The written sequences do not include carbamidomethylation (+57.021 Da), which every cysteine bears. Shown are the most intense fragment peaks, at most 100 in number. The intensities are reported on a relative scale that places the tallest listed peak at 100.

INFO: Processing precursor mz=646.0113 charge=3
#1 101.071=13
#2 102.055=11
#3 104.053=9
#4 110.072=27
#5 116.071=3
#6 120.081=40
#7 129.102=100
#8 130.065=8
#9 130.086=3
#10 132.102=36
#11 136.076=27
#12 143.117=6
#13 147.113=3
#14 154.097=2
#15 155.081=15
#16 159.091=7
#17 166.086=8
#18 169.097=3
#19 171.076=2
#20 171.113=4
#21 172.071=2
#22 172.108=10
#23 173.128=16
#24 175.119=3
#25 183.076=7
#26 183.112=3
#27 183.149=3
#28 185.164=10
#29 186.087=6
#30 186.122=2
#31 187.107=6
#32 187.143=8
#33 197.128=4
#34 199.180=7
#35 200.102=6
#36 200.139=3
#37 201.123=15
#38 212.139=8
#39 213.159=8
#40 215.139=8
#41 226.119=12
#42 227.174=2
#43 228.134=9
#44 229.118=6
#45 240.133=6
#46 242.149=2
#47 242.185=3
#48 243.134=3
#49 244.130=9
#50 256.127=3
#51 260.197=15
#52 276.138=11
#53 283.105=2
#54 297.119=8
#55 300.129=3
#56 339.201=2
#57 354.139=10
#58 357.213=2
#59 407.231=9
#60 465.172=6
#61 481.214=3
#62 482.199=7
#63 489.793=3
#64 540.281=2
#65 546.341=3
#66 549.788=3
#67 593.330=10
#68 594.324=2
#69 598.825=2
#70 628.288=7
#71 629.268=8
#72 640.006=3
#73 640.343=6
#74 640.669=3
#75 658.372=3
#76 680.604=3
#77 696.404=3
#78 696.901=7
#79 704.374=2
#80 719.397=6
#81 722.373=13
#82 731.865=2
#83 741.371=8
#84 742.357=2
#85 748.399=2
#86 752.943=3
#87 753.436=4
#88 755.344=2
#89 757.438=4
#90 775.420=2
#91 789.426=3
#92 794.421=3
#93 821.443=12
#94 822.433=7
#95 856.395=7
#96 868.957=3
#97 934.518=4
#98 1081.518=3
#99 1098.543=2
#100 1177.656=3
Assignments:
* 132.102 = y1 +L
* 260.197 = y2 +K
* 407.231 = y3 +M[+15.9949]
* 593.330 = y5 +SV
* 722.373 = y6 +E
* 821.443 = y7 +V
* 934.518 = y8 +L
* 1177.656 = y10 +DK
* 719.397 = y12 2+ +FI
* 868.957 = y15 2+ +NGQ
* 200.102 = b2 +QA
* 242.185 = y2-H2O
* 658.372 = y6-CH4SO
* 704.374 = y6-H2O
* 757.438 = y7-CH4SO
* 183.076 = b2-NH3
* 297.119 = b3-NH3
* 354.139 = b4-NH3
* 481.214 = b5-H2O
* 482.199 = b5-NH3
* 628.288 = b6-H2O
* 629.268 = b6-NH3
* 741.371 = b7-H2O
* 742.357 = b7-NH3
* 856.395 = b8-H2O
* 1098.543 = b10-NH3
* 549.788 = b10-NH3 2+
* 598.825 = b11-H2O 2+
* 101.071 = a1
* 172.108 = a2
* 640.006 = parent-H2O 3+
* 640.343 = parent-NH3 3+
* 300.129 = internal NGQ
* 357.213 = internal IDK
* 102.055 = immonium E
* 104.053 = immonium M
* 120.081 = immonium F
Top hit: QANGQFIDKLVESVM[+15.9949]KL
Probability: 99%
Mods: oxidation on M15 | Chemical formula: C85H142N22O27S | Theoretical neutral mass: 1935.0135 Da | Bonds covered: 10 of 16 | Source protein: A-kinase anchor protein 4 (AKAP4, Q5JQC9) | Protein positions: 691-707 | Species: Homo sapiens | Neutral mass: 1935.012 Da | Stretches of unproven order: Q1-A2, N3-Q5, F6-I7, D8-K9, S13-V14

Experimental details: Taxon: Homo sapiens. Fragmentation: HCD.